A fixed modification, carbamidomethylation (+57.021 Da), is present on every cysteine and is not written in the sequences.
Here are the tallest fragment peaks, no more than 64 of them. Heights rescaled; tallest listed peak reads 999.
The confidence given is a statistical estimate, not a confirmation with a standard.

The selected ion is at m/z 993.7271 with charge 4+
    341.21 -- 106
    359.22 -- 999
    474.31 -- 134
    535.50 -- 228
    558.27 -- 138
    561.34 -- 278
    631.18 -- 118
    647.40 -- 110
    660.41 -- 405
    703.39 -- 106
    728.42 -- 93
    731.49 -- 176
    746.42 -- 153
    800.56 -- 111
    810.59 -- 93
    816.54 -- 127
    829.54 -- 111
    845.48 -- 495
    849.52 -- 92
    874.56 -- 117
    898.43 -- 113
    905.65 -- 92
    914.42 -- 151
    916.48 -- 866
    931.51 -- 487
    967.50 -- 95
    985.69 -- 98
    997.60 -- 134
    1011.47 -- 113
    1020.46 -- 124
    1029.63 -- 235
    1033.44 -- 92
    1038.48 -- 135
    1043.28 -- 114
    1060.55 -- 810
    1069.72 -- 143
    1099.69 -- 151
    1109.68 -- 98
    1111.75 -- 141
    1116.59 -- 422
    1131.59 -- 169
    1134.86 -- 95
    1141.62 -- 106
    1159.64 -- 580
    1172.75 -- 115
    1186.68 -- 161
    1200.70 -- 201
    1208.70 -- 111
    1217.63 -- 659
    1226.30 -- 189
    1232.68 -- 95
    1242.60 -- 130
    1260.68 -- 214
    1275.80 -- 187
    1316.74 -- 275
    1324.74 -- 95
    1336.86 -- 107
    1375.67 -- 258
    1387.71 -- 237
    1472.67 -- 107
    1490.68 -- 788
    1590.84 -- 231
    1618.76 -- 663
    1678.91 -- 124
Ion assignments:
m/z 359.22: y3
m/z 474.31: y4
m/z 561.34: y5
m/z 660.41: y6
m/z 731.49: y7
m/z 845.48: y8
m/z 916.48: y9
m/z 1029.63: y10
m/z 1116.59: y11
m/z 1217.63: y12
m/z 1316.74: y13
m/z 1387.71: y14
m/z 1678.91: y17
m/z 703.39: b6
m/z 816.54: b7
m/z 931.51: b8
m/z 1060.55: b9
m/z 1159.64: b10
m/z 1260.68: b11
m/z 1375.67: b12
m/z 1490.68: b13
m/z 1618.76: b14
m/z 341.21: y3-H2O
m/z 898.43: y9-H2O
m/z 1011.47: y10-H2O
m/z 1141.62: b10-H2O
m/z 1242.60: b11-H2O
m/z 1131.59: a10
m/z 1232.68: a11 or y24-H2O++
m/z 1472.67: b13-H2O or b27++
Peptide: GQVFRDLDEVTDDQPLYSNTSGFAVTSIANAVSDPSR [0.99]
Modifications: none; Elemental formula: C170H263N47O63; Mass error: -0.7 ppm; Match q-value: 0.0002; Residues whose order the peaks leave open: G1-D6, P15-T20, S21-F23, P35-R37

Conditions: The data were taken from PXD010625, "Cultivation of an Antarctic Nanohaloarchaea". Sample conditions: run type: fraction series; organism: Candidatus Nanohaloarchaeum antarcticus with Halorubrum lacusprofundi (enrichment co-culture); material: cells (whole cell protein extract); extract: SDS-PAGE gel slice, in-gel trypsin digest; fraction: gel slice below 52 kDa. Digestion: trypsin. Instrument = Orbitrap Fusion Lumos. Fragment m/z values are accurate only to about 0.5.